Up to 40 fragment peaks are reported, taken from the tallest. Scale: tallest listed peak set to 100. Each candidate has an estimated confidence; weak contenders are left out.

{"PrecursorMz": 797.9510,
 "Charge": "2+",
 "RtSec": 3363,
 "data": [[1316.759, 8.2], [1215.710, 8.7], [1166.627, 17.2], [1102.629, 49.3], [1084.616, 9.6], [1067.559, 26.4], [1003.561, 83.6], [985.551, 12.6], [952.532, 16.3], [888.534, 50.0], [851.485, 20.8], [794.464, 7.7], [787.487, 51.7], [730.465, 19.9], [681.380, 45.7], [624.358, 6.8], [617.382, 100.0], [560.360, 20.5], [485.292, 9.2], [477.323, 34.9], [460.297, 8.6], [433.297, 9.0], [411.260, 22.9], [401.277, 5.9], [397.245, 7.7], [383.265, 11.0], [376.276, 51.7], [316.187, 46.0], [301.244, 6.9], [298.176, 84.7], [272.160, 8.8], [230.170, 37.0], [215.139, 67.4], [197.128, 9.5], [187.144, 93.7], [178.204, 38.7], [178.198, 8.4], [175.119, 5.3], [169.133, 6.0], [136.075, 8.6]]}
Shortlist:
* TLTIVDTGIGM[+15.9949]TK[+229.1629], uncertain, 50%
* TLTLVDTGIGM[+15.9949]TK[+229.1629], uncertain, 50%
The I/L forms fit the peaks equally well.
Assignments (top candidate):
- y1, 376.276
- y2, 477.323
- y3, 624.358
- y4, 681.380
- y5, 794.464
- y6, 851.485
- y7, 952.532
- y8, 1067.559
- y9, 1166.627
- b2, 215.139
- b3, 316.187
- y2-NH3, 460.297
- y3-CH4SO, 560.360
- y4-CH4SO, 617.382
- y5-CH4SO, 730.465
- y6-CH4SO, 787.487
- y7-CH4SO, 888.534
- y8-CH4SO, 1003.561
- y9-CH4SO, 1102.629
- y10-CH4SO, 1215.710
- y11-CH4SO, 1316.759
- b2-H2O, 197.128
- b3-H2O, 298.176
- b4-H2O, 411.260
- a2, 187.144
- internal TGI, 272.160
- cleaved tag, 230.170

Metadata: The specimen is from Mus musculus. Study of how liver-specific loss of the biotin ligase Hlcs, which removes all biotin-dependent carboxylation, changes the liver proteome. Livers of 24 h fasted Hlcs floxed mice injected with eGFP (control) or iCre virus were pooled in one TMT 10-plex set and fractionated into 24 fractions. Proteolytic enzyme: trypsin. The instrument was Orbitrap Fusion Lumos, and the fragmentation method was HCD.